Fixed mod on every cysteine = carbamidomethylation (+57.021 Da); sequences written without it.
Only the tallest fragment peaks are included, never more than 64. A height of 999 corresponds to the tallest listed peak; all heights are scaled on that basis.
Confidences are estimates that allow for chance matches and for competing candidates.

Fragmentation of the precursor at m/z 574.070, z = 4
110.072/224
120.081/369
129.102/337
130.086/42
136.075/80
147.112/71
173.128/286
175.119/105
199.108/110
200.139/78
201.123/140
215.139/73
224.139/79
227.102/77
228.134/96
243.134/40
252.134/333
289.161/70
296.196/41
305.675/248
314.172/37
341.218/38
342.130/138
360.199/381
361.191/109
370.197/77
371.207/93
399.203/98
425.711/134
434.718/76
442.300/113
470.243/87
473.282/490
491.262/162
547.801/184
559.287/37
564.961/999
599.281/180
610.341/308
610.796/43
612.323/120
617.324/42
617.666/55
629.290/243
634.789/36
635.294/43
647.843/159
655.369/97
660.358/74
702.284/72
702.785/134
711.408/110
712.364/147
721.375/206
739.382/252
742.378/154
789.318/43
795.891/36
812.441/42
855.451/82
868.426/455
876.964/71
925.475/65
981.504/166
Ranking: {"NLLKRNLFAEIIEEHLANR": "probable"}
Share of listed intensity explained: 50%
From protein: Histone PARylation factor 1 (HPF1, Q9NWY4)
Precursor neutral mass: 2292.251 Da
Order not fixed by the main ion series: N1-L2, K4-L7
Peak annotations: 175.119 [y1]; 289.161 [y2]; 360.199 [y3]; 473.282 [y4]; 610.341 [y5]; 305.675 [y5++]; 739.382 [y6]; 370.197 [y6++]; 868.426 [y7]; 434.718 [y7++]; 981.504 [y8]; 491.262 [y8++]; 547.801 [y9++]; 612.323 [y10++]; 647.843 [y11++]; 721.375 [y12++]; 228.134 [b2]; 341.218 [b3]; 361.191 [y6-H2O++]; 425.711 [y7-H2O++]; 712.364 [y12-H2O++]; 200.139 [a2]; 215.139 [internal EI-CO]; 243.134 [internal EI]; 314.172 [internal AEI]; 110.072 [imm. H]; 120.081 [imm. F]

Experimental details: Biological source: Homo sapiens. Frag. method: HCD.